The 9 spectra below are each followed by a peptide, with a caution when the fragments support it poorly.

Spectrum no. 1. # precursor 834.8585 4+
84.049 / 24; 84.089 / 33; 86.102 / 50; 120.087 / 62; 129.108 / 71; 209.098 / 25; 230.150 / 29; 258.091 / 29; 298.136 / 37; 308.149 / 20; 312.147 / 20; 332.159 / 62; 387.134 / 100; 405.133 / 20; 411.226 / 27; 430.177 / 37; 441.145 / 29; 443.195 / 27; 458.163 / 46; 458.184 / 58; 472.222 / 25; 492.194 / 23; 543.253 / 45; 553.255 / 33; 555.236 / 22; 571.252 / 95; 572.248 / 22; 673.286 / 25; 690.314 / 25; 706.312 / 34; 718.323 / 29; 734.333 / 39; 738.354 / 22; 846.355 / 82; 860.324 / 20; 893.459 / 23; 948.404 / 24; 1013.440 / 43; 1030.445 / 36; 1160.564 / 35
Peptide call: C[Carbamidomethyl]PEALFQPC[Carbamidomethyl]FLGM[Oxidation]ESC[Carbamidomethyl]GIHETTFNSIM[Oxidation]K (confidence 60%); or anything else (confidence 40%)
Observed mass: 3335.405 Da
Identified fragments: 258.09 is b2 | 387.13 is b3 | 458.16 is b4 | 571.25 is b5 | 718.32 is b6 | 230.15 is y2-CH4SO | 738.35 is y6-NH3 | 430.18 is a4 | 411.23 is int(PEAL)

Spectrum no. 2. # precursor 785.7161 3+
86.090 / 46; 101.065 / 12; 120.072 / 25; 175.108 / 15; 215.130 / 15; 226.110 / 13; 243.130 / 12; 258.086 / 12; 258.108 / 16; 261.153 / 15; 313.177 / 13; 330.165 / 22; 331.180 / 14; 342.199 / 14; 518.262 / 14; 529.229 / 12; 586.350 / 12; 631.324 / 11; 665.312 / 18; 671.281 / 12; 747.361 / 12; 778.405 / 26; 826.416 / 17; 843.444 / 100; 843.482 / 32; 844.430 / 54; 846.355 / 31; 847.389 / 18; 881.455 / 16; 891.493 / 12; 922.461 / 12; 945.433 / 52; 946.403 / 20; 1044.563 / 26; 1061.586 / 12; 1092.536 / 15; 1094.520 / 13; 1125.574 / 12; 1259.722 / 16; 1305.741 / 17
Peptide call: DGC[Carbamidomethyl]EYSLGLTPTGILIFEGANK (confidence 90%)
Bonds covered: 7 of 21; Species: Homo sapiens; Observed mass: 2354.126 Da
Identified fragments: 261.15 is y2 | 518.26 is y5 | 665.31 is y6 | 778.41 is y7 | 891.49 is y8 | 1061.59 is y10 | 1259.72 is y12 | 1044.56 is y10-NH3

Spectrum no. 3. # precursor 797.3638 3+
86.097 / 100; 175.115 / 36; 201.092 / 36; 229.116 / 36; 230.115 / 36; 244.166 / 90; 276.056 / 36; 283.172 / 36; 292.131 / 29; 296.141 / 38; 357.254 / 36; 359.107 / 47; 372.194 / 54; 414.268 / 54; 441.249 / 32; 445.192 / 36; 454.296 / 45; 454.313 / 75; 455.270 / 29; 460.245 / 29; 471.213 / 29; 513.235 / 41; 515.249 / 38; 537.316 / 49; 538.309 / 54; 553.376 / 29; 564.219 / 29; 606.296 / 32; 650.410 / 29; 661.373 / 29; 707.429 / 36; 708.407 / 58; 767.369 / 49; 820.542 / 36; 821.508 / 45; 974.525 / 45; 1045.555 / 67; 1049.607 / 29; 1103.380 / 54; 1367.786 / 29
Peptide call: C[Carbamidomethyl]DTYATEFDLEAEEYVPLPK (confidence 90%)
Bonds covered: 7 of 19; Species: Homo sapiens; Observed mass: 2389.070 Da
Identified fragments: 244.17 is y2 | 357.25 is y3 | 454.30 is y4 | 553.38 is y5 | 974.53 is y8 | 1045.56 is y9 | 1103.38 is b9 | 359.11 is b3-H2O | 86.10 is immonium L/I

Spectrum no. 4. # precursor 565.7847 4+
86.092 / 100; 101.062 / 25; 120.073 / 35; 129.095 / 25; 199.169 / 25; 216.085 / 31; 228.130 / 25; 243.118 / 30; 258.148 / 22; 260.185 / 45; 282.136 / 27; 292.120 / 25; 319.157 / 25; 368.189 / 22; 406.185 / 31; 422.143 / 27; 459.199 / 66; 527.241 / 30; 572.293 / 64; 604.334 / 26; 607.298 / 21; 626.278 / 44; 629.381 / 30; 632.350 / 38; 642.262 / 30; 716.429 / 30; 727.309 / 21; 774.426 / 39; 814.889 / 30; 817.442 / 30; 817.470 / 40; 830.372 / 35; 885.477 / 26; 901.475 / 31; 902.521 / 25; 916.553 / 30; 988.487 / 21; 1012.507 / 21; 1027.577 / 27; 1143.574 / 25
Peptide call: SINPDEAVAYGAAVQAAILSGDK (confidence 60%); or anything else (confidence 40%)
Observed mass: 2259.110 Da
Identified fragments: 319.16 is y3 | 406.19 is y4 | 632.35 is y6 | 774.43 is y8 | 527.24 is b5 | 727.31 is b7

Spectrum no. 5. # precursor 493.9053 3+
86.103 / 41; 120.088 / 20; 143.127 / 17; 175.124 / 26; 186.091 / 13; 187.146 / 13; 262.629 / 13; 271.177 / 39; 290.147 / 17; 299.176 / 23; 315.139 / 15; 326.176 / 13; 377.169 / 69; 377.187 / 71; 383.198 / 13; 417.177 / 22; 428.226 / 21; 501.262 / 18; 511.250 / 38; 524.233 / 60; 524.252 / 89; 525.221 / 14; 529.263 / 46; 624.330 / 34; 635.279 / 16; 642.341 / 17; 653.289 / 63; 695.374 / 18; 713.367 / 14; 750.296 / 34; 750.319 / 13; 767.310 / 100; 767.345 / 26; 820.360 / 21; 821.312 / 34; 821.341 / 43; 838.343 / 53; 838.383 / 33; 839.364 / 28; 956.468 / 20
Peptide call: AGGIETIANEFSDR (confidence 90%)
Bonds covered: 9 of 13; Species: Homo sapiens; Observed mass: 1478.694 Da
Identified fragments: 290.15 is y2 | 377.19 is y3 | 524.25 is y4 | 262.63 is y4^2 | 653.29 is y5 | 767.35 is y6 | 838.38 is y7 | 186.09 is b3 | 299.18 is b4 | 529.26 is b6 | 642.34 is b7 | 956.47 is b10 | 635.28 is y5-H2O | 750.30 is y6-NH3 | 820.36 is y7-H2O | 821.34 is y7-NH3 | 511.25 is b6-H2O | 624.33 is b7-H2O | 695.37 is b8-H2O | 271.18 is a4

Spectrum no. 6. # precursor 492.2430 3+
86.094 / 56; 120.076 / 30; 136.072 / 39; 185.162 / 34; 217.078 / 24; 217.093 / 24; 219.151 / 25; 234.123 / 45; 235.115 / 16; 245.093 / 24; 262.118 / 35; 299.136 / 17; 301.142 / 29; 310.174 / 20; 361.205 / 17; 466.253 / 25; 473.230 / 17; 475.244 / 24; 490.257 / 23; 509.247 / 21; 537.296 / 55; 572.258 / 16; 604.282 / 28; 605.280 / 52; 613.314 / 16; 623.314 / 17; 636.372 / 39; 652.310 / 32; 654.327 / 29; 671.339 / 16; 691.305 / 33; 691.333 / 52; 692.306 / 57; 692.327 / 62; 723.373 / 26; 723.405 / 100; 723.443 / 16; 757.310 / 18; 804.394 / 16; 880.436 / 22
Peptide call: LVTDQNISENWR (confidence 90%)
Bonds covered: 5 of 11; Species: Homo sapiens; Observed mass: 1473.707 Da
Identified fragments: 361.21 is y2 | 475.24 is y3 | 604.28 is y4 | 691.31 is y5 | 804.39 is y6 | 671.34 is b6 | 572.26 is y9-H2O^2 | 185.16 is a2 | 86.09 is immonium L/I

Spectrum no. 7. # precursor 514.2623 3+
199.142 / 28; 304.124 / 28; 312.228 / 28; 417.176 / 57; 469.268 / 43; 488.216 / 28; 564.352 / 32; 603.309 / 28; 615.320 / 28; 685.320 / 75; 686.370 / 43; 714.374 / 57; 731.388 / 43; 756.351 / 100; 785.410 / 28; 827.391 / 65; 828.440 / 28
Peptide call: VVIGMDVAASEFFR (confidence 90%)
Bonds covered: 5 of 13; Species: Homo sapiens; Observed mass: 1539.765 Da
Identified fragments: 685.32 is y5 | 756.35 is y6 | 827.39 is y7 | 199.14 is b2 | 312.23 is b3 | 714.37 is b7 | 785.41 is b8 | 417.18 is int(IGMD)

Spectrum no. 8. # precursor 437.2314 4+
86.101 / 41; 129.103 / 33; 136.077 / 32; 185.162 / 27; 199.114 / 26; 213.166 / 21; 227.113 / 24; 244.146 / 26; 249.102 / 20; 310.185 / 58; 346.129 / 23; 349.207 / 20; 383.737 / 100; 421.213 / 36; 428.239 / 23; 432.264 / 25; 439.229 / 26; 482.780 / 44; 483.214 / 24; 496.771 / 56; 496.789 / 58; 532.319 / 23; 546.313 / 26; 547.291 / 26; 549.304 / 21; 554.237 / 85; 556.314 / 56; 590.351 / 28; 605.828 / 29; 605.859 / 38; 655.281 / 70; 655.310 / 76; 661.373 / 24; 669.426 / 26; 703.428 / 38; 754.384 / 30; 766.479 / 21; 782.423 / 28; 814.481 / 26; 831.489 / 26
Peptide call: RSPSKPLPEVTDEYK (confidence 90%)
Bonds covered: 6 of 14; Species: Homo sapiens; Observed mass: 1744.896 Da
Identified fragments: 554.24 is y4 | 655.28 is y5 | 556.31 is b5 | 383.74 is b7^2 | 432.26 is b8^2 | 496.77 is b9^2 | 546.31 is b10^2 | 129.10 is y1-H2O | 421.21 is y3-H2O | 227.11 is b2-NH3 | 136.08 is immonium Y

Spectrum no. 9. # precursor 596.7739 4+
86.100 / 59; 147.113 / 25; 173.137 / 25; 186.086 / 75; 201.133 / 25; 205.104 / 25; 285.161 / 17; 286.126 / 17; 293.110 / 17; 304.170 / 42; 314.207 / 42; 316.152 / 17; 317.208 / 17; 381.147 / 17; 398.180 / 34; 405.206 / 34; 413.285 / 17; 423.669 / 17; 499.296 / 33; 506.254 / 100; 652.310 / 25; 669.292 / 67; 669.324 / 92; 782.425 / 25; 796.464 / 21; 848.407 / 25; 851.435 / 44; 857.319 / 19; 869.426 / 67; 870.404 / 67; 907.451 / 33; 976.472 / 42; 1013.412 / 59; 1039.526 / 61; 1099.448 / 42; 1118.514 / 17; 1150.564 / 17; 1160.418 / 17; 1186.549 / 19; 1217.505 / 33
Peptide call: ANPDPNC[Carbamidomethyl]C[Carbamidomethyl]LGVFGLSLYTTER (confidence 90%)
Bonds covered: 7 of 20; Species: Homo sapiens; Observed mass: 2383.066 Da
Identified fragments: 405.21 is y3 | 506.25 is y4 | 669.32 is y5 | 869.43 is y7 | 1039.53 is y9 | 186.09 is b2 | 1099.45 is b10 | 851.44 is y7-H2O | 381.15 is b4-NH3 | 314.21 is int(LSL)

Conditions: Sample from Homo sapiens. Digest: trypsin. The instrument in this experiment was TripleTOF 5600.